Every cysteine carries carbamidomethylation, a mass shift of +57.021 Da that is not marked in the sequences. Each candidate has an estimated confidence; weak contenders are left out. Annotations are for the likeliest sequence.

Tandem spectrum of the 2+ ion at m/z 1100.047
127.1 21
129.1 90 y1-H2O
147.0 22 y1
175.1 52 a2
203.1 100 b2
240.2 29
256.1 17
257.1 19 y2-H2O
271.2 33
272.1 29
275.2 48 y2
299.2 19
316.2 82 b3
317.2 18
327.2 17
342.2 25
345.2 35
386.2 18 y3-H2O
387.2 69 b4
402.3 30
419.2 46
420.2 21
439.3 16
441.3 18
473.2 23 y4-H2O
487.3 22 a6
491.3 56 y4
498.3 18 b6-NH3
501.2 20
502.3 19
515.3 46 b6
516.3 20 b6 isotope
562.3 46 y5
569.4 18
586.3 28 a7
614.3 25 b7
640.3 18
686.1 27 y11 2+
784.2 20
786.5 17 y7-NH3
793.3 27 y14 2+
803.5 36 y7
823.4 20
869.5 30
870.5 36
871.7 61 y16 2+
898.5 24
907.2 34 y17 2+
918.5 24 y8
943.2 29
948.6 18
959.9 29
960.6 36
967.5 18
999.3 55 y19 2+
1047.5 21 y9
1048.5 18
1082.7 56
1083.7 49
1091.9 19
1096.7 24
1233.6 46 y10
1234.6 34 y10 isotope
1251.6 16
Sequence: AMIAAGVAGSHWEDQLASEKK (99%)
Elemental formula: C95H151N27O31S; Theoretical neutral mass: 2198.0790 Da; Explained intensity: 57%; Bonds covered: 15 of 20; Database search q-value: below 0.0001; Stretches of unproven order: A1-M2, A8-S10, Q15-L16, S18-E19

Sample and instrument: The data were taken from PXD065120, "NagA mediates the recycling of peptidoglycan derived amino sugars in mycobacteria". Biological source: Mycolicibacterium smegmatis. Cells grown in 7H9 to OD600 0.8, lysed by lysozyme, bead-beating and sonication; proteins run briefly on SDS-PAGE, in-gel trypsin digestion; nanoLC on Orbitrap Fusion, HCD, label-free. Experimental condition: material: whole cells; medium: Middlebrook 7H9; time: mid-exponential phase (OD600 0.8); genotype: nagA deletion mutant. Protein cleavage by trypsin. The instrument was Orbitrap Fusion. Fragment tolerance: 0.5 m/z.